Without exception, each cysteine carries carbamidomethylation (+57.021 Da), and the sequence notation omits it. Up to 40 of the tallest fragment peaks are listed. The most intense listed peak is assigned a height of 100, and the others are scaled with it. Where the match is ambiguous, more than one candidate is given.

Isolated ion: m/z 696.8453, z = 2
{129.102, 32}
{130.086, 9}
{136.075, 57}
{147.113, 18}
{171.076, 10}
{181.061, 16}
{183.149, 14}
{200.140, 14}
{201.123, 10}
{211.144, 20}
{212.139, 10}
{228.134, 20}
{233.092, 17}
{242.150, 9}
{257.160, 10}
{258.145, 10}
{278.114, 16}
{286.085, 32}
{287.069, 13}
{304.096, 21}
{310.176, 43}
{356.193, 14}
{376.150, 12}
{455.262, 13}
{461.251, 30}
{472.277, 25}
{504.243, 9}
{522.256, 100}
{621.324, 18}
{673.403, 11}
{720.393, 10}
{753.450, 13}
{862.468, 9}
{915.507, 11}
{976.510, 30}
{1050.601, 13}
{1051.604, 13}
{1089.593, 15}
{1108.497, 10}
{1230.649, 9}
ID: (+42.01)-NM(+15.99)INLQVPDYK (leaning)
Identified fragments: y1-H2O (129.102); y1-NH3 (130.086); imm. Y (136.075); y1 (147.113); internal IN-CO (200.140); internal IN (228.134); internal LQ (242.150); b2-H2O (286.085); b2-NH3 (287.069); b2 (304.096); y2 (310.176); internal NLQ (356.193); internal PDY (376.150); internal NLQV (455.262); y4-H2O (504.243); y4 (522.256); y5 (621.324); y7 (862.468); y8 (976.510); y9 (1089.593)

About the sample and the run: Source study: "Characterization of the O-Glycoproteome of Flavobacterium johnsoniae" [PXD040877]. Derived from Flavobacterium johnsoniae UW101. Sample details: strain: UW101; extract: SDS-PAGE gel bands, trypsin digest. The proteins had been digested by trypsin. Instrument | Orbitrap Fusion Lumos.